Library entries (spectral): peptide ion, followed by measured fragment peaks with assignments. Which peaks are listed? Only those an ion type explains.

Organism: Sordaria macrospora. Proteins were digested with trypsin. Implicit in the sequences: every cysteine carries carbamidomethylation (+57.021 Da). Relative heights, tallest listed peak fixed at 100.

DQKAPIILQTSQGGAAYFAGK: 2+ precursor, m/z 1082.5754
183.15 3 internal PI-28
204.13 11 y2
211.14 7 internal PI
227.07 5 b2-17
244.09 29 b2
275.17 14 y3
282.18 2 internal API
324.23 8 internal PII
328.20 6 internal QKA
354.18 3 b3-18
355.16 3 b3-17
372.19 16 b3
395.26 4 internal APII
415.23 2 a4
422.24 24 y4
425.21 34 b4-18
443.22 100 b4
565.37 2 internal PIILQ
585.30 17 y5
653.36 10 b6
656.34 14 y6
727.37 3 y7
766.44 9 b7
784.40 2 y8
841.42 26 y9
879.53 6 b8
969.48 5 y10
1016.55 2 y20-17^2+
1056.51 27 y11
1074.06 2 precursor-17^2+
1157.56 40 y12
1268.58 16 y13-17
1285.63 16 y13
1398.70 46 y14
1511.77 17 y15
1512.77 23 y15 isotope
1704.89 12 y17-17
1721.93 35 y17
Conf.: 99%

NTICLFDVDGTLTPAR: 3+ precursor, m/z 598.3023
133.04 7 immonium C(cam)
169.10 5 internal PA
172.11 7 y3^2+
175.12 21 y1
187.11 18 internal DV-28
187.14 15 internal TI-28
198.09 17 b2-18
215.10 13 internal DV
215.14 7 internal TI
246.13 33 internal IC-28
263.10 14 internal FD
274.12 36 internal IC
301.19 5 a3
311.17 19 b3-18
326.18 14 y3-17
329.18 16 b3
330.13 4 internal DVD
343.21 64 y3
387.20 7 internal ICL
421.19 8 internal CLF
427.23 4 y4-17
444.26 100 y4
471.20 9 b4-18
477.20 6 internal FDVD
489.21 15 b4
536.22 29 internal CLFD
539.33 7 y5-18
557.34 73 y5
584.29 12 b5-18
585.27 6 b5-17
602.29 9 b5
658.39 16 y6
697.40 30 y7-18
715.41 62 y7
731.35 9 b6-18
732.34 4 b6-17
749.36 3 b6
812.42 53 y8-18
830.44 61 y8
846.38 6 b7-18
847.35 4 b7-17
864.39 13 b7
911.49 17 y9-18
929.50 10 y9
1026.52 26 y10-18
1044.52 8 y10
1173.58 25 y11-18
Conf.: 99%

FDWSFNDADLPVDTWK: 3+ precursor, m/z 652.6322
147.11 4 y1
159.09 29 immonium W
169.13 6 internal PV-28
187.07 2 internal DA
197.13 4 internal PV
230.08 3 internal ND
235.11 6 a2
262.12 2 internal FN
263.10 6 b2
274.12 3 internal WS
312.15 10 internal PVD
333.19 9 y2
371.13 2 internal DWS-18
377.15 3 internal FND
389.15 2 internal DWS
413.20 10 internal PVDT
416.14 6 internal NDAD
434.24 11 y3
449.18 5 b3
464.18 2 internal SFND
518.20 8 b4-18
536.21 9 b4
549.27 14 y4
571.29 5 y10-18^2+
599.28 5 internal PVDTW
648.34 12 y5
665.27 2 b5-18
683.28 2 b5
727.37 5 y6-18
745.39 100 y6
780.29 1 b6-17
797.32 2 b6
858.47 8 y7
912.34 6 b7
973.49 14 y8
1098.41 2 b9
Conf.: 99%